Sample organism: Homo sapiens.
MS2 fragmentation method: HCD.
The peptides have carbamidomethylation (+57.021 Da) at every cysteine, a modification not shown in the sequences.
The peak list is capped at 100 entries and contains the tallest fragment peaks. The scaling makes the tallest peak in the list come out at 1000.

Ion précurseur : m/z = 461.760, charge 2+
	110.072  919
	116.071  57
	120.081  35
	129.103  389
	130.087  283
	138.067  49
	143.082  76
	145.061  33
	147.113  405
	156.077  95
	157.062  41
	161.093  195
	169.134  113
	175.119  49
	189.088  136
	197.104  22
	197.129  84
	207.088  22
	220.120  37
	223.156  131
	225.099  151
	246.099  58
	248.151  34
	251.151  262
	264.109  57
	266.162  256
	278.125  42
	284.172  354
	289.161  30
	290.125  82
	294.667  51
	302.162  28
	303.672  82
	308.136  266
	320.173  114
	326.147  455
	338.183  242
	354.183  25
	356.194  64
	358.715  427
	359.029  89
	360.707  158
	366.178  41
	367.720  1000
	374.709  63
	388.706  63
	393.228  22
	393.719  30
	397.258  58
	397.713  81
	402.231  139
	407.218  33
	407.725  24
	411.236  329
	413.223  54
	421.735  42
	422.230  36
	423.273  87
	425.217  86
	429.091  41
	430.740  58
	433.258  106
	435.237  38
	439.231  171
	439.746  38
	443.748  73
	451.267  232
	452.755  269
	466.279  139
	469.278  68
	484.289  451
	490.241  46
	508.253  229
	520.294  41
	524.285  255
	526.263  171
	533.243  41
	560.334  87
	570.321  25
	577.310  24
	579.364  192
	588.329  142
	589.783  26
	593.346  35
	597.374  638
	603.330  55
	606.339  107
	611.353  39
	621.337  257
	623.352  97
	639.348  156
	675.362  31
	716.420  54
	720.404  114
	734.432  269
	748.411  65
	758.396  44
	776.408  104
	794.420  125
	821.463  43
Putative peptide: TSHLSIHK (very strong)
Share of listed intensity explained: 74%
Protein: Calpain-5 (CAPN5, O15484)
Species: Homo sapiens
Neutral mass: 921.505 Da
Order not fixed by the main ion series: none
Marked peaks:
- 147.11: y1
- 284.17: y2
- 397.26: y3
- 484.29: y4
- 597.37: y5
- 734.43: y6
- 367.72: y6^2
- 821.46: y7
- 411.24: y7^2
- 189.09: b2
- 326.15: b3
- 439.23: b4
- 220.12: b4^2
- 526.26: b5
- 639.35: b6
- 776.41: b7
- 388.71: b7^2
- 129.10: y1-18
- 130.09: y1-17
- 266.16: y2-18
- 466.28: y4-18
- 579.36: y5-18
- 716.42: y6-18
- 358.72: y6-18^2
- 402.23: y7-18^2
- 308.14: b3-18
- 508.25: b5-18
- 621.34: b6-18
- 758.40: b7-18
- 161.09: a2
- 611.35: a6
- 748.41: a7
- 452.76: prec-18^2
- 197.10: int(SH-28)
- 207.09: int(SH-18)
- 223.16: int(HL-28)
- 225.10: int(SH)
- 251.15: int(HL)
- 320.17: int(SHL-18)
- 338.18: int(SHL)
- 425.22: int(SHLS)
- 451.27: int(HLSI)
- 110.07: immonium H